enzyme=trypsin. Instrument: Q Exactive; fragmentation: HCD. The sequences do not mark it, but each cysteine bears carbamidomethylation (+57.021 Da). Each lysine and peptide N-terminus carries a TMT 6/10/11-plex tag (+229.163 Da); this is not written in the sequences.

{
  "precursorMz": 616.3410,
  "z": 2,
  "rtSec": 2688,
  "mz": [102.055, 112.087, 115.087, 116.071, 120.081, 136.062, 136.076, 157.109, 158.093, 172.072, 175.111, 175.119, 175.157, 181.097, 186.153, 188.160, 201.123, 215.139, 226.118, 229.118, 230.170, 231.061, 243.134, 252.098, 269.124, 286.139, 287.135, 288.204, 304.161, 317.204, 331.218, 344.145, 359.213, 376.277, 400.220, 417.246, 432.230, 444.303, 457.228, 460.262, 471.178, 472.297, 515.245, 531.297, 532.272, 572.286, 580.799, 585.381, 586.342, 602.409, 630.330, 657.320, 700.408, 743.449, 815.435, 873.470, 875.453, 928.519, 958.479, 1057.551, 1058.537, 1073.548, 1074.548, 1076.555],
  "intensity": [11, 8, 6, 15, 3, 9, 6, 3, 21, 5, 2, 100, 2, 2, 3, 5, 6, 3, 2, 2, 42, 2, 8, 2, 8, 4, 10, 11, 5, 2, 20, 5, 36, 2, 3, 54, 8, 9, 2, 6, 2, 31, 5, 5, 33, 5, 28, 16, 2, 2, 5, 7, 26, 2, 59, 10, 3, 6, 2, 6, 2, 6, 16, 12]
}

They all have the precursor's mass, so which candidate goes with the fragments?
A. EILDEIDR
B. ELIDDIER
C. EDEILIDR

It is B, ELIDDIER. Matching b and y ions: 8 for A, 11 for B and 4 for C.

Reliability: 99%
Peak labels: immonium E (102.055); immonium R-17 (112.087); y1-18 (157.109); y1-17 (158.093); y1 (175.119); ID-28 internal (201.123); IE-28 internal (215.139); ID internal (229.118); cleaved tag (230.170); DD internal (231.061); IE internal (243.134); y2-17 (287.135); y2 (304.161); a1 (331.218); IDD internal (344.145); b1 (359.213); y3-17 (400.220); y3 (417.246); a2 (444.303); LIDD internal (457.228); b2 (472.297); y4-17 (515.245); y4 (532.272); b3 (585.381); b4 (700.408); b5 (815.435); y7 (873.470); b6 (928.519)